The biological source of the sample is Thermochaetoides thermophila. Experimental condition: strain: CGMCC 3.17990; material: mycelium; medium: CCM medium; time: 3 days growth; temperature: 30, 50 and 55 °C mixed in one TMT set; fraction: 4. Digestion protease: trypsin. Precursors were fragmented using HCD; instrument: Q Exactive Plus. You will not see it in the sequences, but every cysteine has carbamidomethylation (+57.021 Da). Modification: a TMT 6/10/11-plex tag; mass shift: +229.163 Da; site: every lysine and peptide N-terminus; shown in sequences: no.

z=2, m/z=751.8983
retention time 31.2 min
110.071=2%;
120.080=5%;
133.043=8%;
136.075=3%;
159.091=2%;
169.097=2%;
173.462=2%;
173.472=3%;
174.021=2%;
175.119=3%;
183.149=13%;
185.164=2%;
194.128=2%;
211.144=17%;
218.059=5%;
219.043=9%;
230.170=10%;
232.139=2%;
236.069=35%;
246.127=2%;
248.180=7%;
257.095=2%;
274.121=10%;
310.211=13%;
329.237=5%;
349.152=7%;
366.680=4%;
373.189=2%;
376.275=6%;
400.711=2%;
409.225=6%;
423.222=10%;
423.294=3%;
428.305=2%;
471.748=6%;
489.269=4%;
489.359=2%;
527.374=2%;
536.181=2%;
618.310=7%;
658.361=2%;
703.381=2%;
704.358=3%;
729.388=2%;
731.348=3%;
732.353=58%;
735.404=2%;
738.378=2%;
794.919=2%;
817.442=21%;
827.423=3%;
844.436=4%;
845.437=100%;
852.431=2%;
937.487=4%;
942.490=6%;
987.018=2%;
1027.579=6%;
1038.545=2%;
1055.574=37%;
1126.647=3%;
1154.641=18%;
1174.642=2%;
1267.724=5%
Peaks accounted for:
y2 236.069
y3 349.152
y6 658.361
b1 329.237
b2 489.269
b3 618.310
b4 732.353
b5 845.437
b6 942.490
b7 1055.574
b8 1154.641
b9 1267.724
y2-18 218.059
b5-18 827.423
b7-17 1038.545
a4 704.358
a5 817.442
a7 1027.579
a8 1126.647
int. IP-28 183.149
int. IP 211.144
int. LC-28 246.127
int. LC 274.121
int. PIV 310.211
int. VLC 373.189
int. IPIV 423.294
immonium C(cam) 133.043
tag ion 230.170
Leading candidate: VCENIPIVLCG (very high, 99%)
PTMs: only the fixed ones; Chemical formula: C62[13C]4H112N15[15N]O19S2; Error: -1.0 ppm; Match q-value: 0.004; Species: Chaetomium thermophilum; Observed mass: 1501.782 Da